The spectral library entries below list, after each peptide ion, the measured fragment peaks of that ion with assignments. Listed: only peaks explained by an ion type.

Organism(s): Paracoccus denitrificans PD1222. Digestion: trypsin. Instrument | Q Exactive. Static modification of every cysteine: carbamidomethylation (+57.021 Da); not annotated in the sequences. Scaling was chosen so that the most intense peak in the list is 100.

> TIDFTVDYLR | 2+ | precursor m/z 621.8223
86.10   23 immonium L/I | 120.08   5 immonium F | 136.08   4 immonium Y | 158.09   1 y1-NH3 | 175.12   8 y1 |
187.14   100 a2 | 201.12   1 int(TV) | 215.14   15 b2 | 229.12   3 int(ID) | 235.11   4 int(DF-CO) |
263.10   2 int(DF) | 271.18   1 y2-NH3 | 288.20   1 y2 | 312.15   1 b3-H2O | 330.17   9 b3 |
346.14   2 int(DFT-H2O) | 364.15   1 int(DFT) | 451.27   11 y3 | 566.29   5 y4 | 665.36   6 y5 |
766.41   11 y6 | 913.48   12 y7 | 1010.50   2 y8-H2O | 1028.51   38 y8
Confidence: 99%

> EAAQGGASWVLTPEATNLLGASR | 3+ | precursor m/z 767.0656
159.09   29 immonium W | 175.12   13 y1 | 201.09   10 b2 | 271.14   5 int(AAQ) | 298.14   8 int(PEA) |
329.18   5 int(TNL) | 390.21   22 y4 | 496.21   5 b6-H2O | 503.29   12 y5 | 564.81   28 y11++ |
615.32   8 y12++ | 730.42   10 y7 | 831.47   18 y8 | 858.37   11 b9 | 957.45   15 b10 |
1031.55   10 y10 | 1128.60   100 y11 | 1229.65   14 y12 | 1342.73   8 y13
Confidence: 90%

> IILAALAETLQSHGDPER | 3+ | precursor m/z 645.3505
175.12   28 y1 | 199.18   96 a2 | 227.18   69 b2 | 298.21   13 int(ILA) | 327.20   8 int(AALA) |
340.26   12 b3 | 369.25   14 int(ILAA) | 401.21   100 y3 | 573.27   16 y5 | 670.32   19 y12++ |
710.32   8 y6 | 762.37   12 y14++ | 797.35   23 y7 | 854.44   14 y16++ | 925.41   14 y8 |
1139.55   21 y10 | 1268.58   14 y11 | 1339.63   15 y12
Confidence: 99%

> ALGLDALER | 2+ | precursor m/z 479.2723
84.05   7 immonium E-H2O | 86.10   100 immonium L/I | 102.06   6 immonium E | 112.09   1 immonium R-NH3 | 143.12   9 int(LG-CO) |
157.13   75 a2 | 158.09   3 y1-NH3 | 171.11   6 int(LG) | 175.12   19 y1 | 185.13   23 b2 |
201.12   18 int(LD-CO) | 229.12   10 int(LD) | 242.15   16 b3 | 286.14   1 int(GLD) | 287.13   1 y2-NH3 |
357.18   7 int(GLDA) | 417.25   3 y3 | 488.28   16 y4 | 603.31   19 y5 | 716.39   6 y6 |
773.42   51 y7
Confidence: 99%